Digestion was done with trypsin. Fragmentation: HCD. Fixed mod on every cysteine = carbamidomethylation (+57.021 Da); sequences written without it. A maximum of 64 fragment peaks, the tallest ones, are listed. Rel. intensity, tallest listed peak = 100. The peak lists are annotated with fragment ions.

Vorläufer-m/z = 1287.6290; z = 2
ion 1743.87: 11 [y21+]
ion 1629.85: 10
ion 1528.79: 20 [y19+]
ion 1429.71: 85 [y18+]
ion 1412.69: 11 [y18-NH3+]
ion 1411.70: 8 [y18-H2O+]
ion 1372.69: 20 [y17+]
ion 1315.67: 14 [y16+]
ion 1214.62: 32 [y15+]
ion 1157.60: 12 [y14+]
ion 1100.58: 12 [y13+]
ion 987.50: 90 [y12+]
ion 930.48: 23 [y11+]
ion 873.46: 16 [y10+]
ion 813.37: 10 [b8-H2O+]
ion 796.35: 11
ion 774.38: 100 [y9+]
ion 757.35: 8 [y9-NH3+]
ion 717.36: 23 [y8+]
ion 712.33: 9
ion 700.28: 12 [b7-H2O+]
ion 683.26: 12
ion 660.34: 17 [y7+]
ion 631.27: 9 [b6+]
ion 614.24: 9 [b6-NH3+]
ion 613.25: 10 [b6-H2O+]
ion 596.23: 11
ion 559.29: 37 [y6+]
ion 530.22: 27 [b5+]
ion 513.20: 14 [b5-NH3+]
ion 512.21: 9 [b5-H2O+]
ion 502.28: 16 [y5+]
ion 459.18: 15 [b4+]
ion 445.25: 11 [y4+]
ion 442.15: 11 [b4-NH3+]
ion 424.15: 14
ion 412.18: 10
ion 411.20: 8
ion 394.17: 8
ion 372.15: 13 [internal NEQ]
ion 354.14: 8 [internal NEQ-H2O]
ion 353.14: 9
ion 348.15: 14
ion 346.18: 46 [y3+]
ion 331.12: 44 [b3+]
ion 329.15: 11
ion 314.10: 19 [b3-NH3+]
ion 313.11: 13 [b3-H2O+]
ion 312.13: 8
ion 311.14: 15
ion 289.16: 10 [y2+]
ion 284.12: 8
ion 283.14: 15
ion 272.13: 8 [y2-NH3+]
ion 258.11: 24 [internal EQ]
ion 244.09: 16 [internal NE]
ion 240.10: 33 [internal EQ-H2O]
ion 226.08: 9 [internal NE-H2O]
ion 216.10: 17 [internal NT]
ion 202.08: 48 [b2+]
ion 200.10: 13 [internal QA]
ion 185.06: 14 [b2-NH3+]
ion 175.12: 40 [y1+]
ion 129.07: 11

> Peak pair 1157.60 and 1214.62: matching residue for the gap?
The residue mass of glycine (G) is 57.02, which matches the gap of 57.02.

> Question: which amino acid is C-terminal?
Arginine (R)

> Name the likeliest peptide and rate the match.
SNEQATSLNTVGGTGGIGGVGGTGGVGNR - 99%

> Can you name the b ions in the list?
b2, b3, b4, b5 and b6.